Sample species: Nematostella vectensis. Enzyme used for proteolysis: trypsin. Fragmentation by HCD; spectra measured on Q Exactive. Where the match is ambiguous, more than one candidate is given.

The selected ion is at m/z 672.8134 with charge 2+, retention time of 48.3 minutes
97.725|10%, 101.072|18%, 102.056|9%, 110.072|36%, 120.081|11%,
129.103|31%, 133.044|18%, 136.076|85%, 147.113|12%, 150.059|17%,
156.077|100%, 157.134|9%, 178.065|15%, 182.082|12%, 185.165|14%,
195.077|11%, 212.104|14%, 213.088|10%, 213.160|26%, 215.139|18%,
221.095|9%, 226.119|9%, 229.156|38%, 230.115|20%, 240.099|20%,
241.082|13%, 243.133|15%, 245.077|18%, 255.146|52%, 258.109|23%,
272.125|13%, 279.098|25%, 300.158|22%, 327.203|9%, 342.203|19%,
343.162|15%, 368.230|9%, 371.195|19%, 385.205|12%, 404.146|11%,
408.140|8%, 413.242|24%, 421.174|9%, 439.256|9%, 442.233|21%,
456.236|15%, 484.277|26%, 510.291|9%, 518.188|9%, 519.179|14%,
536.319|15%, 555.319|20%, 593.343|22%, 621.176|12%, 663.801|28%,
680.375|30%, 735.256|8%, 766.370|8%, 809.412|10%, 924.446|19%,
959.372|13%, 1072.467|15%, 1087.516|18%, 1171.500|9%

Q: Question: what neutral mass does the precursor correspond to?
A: Subtract 1.00728 from the m/z and multiply the result by 2: 1343.612 Da.

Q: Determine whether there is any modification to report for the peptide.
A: No, there is none to report.

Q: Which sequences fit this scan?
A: QEYDESGPAIVH - almost certain

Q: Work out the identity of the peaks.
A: 156.077 y1+, 255.146 y2+, 368.230 y3+, 536.319 y5+, 593.343 y6+, 680.375 y7+, 809.412 y8+, 924.446 y9+, 1087.516 y10+, 258.109 b2+, 421.174 b3+, 240.099 b2-H2O+, 241.082 b2-NH3+, 404.146 b3-NH3+, 518.188 b4-H2O+, 519.179 b4-NH3+, 735.256 b6-NH3+, 959.372 b9-H2O+, 1072.467 b10-H2O+, 101.072 a1+, 230.115 a2+, 663.801 parent-H2O++, 185.165 int(IV-CO), 213.160 int(IV), 226.119 int(GPA), 245.077 int(DE), 279.098 int(YD), 408.140 int(EYD), 102.056 immonium E, 110.072 immonium H, 136.076 immonium Y

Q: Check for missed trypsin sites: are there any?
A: None were missed.

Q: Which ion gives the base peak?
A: Assignment for m/z 156.077: y1+, i.e. the last residue (H), charge 1+.